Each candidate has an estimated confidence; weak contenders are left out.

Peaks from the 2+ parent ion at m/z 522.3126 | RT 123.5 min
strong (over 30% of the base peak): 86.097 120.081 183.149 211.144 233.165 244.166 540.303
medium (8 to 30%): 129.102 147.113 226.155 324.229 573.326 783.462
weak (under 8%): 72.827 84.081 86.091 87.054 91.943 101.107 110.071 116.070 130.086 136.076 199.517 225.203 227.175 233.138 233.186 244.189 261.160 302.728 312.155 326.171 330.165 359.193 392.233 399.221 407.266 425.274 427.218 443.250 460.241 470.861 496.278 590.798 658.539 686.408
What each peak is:
147.11 y1
244.17 y2
359.19 y3
460.24 y4
573.33 y5
686.41 y6
783.46 y7
392.23 y7(2+)
261.16 b2
129.10 y1-H2O
130.09 y1-NH3
226.16 y2-H2O
233.17 a2
183.15 int(IP-CO)
211.14 int(IP)
227.18 int(LL)
312.16 int(LTD-H2O)
324.23 int(IPL)
330.17 int(LTD)
425.27 int(PLLT)
427.22 int(LTDP)
443.25 int(LLTD)
540.30 int(PLLTD)
84.08 K-NH3 immonium
86.10 L/I immonium
101.11 K immonium
120.08 F immonium
Likeliest peptide: FIPLLTDPK (confidence 0.99)
PTMs: none
Molecular formula: C51H82N10O13
Theoretical neutral mass: 1042.6063 Da
Precursor error: +4.2 ppm
Intensity explained: 94%
Bond coverage: 7 of 8
From protein: Epoxide hydrolase (CELE_W01A11.1, Q23068)
Species: Caenorhabditis elegans
Neutral mass: 1042.611 Da
Residues whose order the peaks leave open: F1-I2

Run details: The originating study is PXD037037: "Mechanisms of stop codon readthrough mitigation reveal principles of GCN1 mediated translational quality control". Organisms in this study: Caenorhabditis elegans and Homo sapiens. Protease used: trypsin. Fragmentation was carried out by HCD, with Q Exactive HF as the instrument.